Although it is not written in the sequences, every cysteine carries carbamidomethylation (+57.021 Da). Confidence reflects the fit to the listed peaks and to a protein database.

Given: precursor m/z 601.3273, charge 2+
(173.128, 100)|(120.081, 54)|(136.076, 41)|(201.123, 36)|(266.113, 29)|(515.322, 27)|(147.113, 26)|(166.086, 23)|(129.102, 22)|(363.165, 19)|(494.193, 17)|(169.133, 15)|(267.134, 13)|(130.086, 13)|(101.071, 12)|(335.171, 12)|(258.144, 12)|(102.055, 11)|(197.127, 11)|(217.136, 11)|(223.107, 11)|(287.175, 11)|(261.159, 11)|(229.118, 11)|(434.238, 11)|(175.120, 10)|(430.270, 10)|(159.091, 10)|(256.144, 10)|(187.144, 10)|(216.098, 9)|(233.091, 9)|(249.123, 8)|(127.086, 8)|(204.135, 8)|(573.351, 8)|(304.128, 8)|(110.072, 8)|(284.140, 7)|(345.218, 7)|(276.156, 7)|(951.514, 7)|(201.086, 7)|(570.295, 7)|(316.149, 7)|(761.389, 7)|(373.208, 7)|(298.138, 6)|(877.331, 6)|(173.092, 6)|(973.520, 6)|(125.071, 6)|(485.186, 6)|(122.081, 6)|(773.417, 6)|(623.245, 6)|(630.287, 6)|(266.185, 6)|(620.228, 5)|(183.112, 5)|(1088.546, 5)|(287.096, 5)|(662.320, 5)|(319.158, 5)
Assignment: IDSIQNVLDGK, probability 0.99
Modified residues: none
Intensity explained: 20%
Cleavages seen: 7 of 10
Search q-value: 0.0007
Neutral mass: 1200.640 Da
Order taken from the database: Q5-L8
Ion assignments:
mz,ion
147.11,y1
204.14,y2
319.16,y3
773.42,y7
973.52,y9
1088.55,y10
229.12,b2
316.15,b3
129.10,y1-H2O
130.09,y1-NH3
298.14,b3-H2O
201.12,a2
101.07,Q immonium

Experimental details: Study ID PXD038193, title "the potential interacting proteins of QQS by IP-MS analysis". Derived from Arabidopsis thaliana. Recorded for this sample: material: anthers; time: flower stage 12-15; genotype: QQS overexpression (35S:QQS-GFP); extract: anti-GFP immunoprecipitation. Enzymatic digestion was performed using trypsin. Instrument: LTQ; fragmentation: HCD.